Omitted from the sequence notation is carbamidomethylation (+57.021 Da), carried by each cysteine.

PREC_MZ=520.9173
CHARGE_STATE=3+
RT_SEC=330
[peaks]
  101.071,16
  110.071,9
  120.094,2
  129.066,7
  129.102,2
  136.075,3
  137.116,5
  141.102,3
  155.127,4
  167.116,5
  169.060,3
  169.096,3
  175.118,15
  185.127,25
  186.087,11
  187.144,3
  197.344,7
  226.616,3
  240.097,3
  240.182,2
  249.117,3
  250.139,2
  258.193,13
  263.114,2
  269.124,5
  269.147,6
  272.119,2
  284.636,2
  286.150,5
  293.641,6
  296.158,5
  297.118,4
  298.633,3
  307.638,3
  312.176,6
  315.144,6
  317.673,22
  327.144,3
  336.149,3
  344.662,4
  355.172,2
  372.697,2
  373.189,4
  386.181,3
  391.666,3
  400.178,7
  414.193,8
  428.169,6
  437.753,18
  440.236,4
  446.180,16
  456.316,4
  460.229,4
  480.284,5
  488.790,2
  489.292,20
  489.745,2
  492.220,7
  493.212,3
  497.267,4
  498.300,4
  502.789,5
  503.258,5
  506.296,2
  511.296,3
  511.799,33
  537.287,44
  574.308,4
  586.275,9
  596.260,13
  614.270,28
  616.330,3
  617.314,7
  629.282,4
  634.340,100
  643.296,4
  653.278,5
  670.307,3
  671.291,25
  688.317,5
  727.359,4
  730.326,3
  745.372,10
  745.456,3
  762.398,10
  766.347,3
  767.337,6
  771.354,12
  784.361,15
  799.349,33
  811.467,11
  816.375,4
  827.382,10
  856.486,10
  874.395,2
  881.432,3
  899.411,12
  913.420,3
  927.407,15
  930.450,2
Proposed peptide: ERCPAGQQPPQHR [0.99]
Mods: only the fixed ones
Molecular formula: C63H101N25O20S
Error: -4.8 ppm
From protein: Neurabin-2 (PPP1R9B, Q96SB3)
Residues: 270-282
Residues whose order the peaks leave open: E1-R2
Fragment annotation:
- 634.340: y5
- 537.287: y4
- 799.349: b7
- 614.270: b5
- 671.291: b6
- 317.673: y5^2
- 101.071: imm. Q
- 446.180: b3
- 927.407: b8
- 175.118: y1
- 596.260: b5-18
- 899.411: a8
- 771.354: a7
- 186.087: int GQ
- 745.372: y6-17
- 762.398: y6
- 110.071: imm. H
- 586.275: a5
- 414.193: int RCP
- 617.314: y5-17
- 400.178: b7^2
- 129.066: int AG
- 269.147: y4^2
- 428.169: b3-18
- 312.176: y2
- 286.150: b2
- 269.124: b2-17
- 653.278: b6-18
- 460.229: int PPQH
- 373.189: y6-17^2
- 440.236: y3
- 643.296: a6
- 169.096: int PA
- 307.638: b5^2
- 327.144: b6-18^2
- 141.102: int PA-28
- 336.149: b6^2
- 391.666: b7-17^2
- 298.633: b5-18^2
- 263.114: b4-18^2
- 930.450: y8-17
- 272.119: b4^2

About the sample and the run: The sample under study is from Homo sapiens. Conditions of this sample: strain: HEK293; material: cells; extract: total proteome; method: SILAC labelling; fraction: 12. Enzyme used for proteolysis: trypsin. Fragmentation used: HCD.